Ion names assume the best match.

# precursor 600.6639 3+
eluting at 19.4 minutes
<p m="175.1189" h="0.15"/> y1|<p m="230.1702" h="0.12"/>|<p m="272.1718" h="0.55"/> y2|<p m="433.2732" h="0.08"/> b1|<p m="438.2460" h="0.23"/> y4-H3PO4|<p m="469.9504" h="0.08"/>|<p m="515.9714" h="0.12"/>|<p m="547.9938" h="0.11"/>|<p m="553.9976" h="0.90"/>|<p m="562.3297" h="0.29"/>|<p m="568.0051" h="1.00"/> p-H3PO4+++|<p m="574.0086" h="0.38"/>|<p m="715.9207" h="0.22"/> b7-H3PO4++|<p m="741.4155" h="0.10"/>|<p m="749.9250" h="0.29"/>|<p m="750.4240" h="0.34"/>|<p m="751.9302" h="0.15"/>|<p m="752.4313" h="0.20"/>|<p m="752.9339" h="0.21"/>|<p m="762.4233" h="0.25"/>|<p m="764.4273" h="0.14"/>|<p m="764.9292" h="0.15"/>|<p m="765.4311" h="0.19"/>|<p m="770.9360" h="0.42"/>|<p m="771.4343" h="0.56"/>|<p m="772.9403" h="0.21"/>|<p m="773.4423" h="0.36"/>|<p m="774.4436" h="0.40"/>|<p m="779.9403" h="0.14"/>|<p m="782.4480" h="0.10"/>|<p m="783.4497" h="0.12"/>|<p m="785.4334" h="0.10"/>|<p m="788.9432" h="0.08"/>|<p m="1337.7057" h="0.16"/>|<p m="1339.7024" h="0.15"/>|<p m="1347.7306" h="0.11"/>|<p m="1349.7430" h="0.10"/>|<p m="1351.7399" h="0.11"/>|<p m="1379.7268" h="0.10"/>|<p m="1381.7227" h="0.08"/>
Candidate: (tmtpro)-QENK(tmtpro)RPS(ph)PR
Chance of being right: 0.99
Alternatives: none found
Modified residues: a TMTpro tag on the N-terminus, a TMTpro tag on K4 and phosphorylation on S7 | Elemental formula: C61[13C]14H129N20[15N]4O24P | Monoisotopic mass: 1798.9700 Da | Precursor mass error: -0.1 ppm | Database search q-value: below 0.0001 | From protein: DDB1- and CUL4-associated factor 1 (DCAF1, Q9Y4B6) | Precursor neutral mass: 1798.970 Da

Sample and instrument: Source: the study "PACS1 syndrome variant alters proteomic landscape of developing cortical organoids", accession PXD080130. This sample is of Homo sapiens origin. Digested with trypsin. Fragmentation by HCD; spectra measured on Orbitrap Fusion Lumos.